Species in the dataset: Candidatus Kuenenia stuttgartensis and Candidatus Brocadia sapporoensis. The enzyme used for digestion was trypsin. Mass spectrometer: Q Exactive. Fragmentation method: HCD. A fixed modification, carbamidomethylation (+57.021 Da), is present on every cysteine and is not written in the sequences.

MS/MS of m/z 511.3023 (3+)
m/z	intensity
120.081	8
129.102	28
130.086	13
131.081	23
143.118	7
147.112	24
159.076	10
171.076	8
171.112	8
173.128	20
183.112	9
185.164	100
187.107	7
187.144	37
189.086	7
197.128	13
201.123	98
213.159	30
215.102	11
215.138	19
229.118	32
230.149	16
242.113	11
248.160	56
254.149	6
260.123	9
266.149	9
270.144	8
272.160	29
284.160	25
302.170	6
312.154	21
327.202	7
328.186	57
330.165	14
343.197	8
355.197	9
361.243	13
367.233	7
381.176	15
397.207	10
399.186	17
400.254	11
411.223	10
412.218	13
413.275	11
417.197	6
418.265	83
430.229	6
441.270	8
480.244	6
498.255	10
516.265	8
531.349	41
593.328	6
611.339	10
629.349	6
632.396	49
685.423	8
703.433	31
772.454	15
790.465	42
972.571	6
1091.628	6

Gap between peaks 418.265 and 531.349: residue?
A difference of 113.084 is observed; it matches leucine or isoleucine (L/I), residue mass 113.084.

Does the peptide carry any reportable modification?
No modifications to list.

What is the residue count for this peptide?
15 amino acid residues.

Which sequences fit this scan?
LVDITSLSATIGLTK
Chance of being right: 0.99

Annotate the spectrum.
  185.164 a(2)
  201.123 y(4)-NH3(2+)
  418.265 y(4)
  328.186 b(3)
  248.160 y(2)
  632.396 y(6)
  790.465 y(8)
  531.349 y(5)
  187.144 internal IT-CO
  229.118 internal DI
  703.433 y(7)
  213.159 b(2)
  272.160 internal LSA
  129.102 y(1)-H2O
  284.160 internal ITS-H2O
  147.112 y(1)
  131.081 internal SA-CO
  312.154 internal DIT-H2O
  215.138 internal IT
  230.149 y(2)-H2O
  772.454 y(8)-H2O
  330.165 internal DIT
  130.086 y(1)-NH3
  197.128 internal IT-H2O
  361.243 y(3)
  215.102 internal VD
  242.113 internal SAT-H2O
  413.275 a(4)
  400.254 y(4)-H2O
  159.076 internal SA
  611.339 b(6)-H2O
  260.123 internal SAT
  171.076 internal TS-H2O
  171.112 internal IG
  343.197 internal ATIG
  441.270 b(4)
  685.423 y(7)-H2O
  189.086 internal TS
  143.118 internal IG-CO
  187.107 internal VD-CO
  629.349 b(6)
  302.170 internal ITS
  254.149 internal LSA-H2O
  417.197 internal DITS
  972.571 y(10)-H2O
  1091.628 y(11)

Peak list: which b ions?
b2, b3, b4 and b6.

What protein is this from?
Putative acyl carrier protein (acpP, Q1Q2X6, Kuenenia stuttgartiensis), residues 64 to 78.

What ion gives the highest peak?
The peak at m/z 185.164 belongs to a(2), i.e. the first 2 residues (LV), charge 1+, minus CO.

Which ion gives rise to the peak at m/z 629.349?
Ion b(6) is the peak at m/z 629.349: the first 6 residues (LVDITS), charge 1+.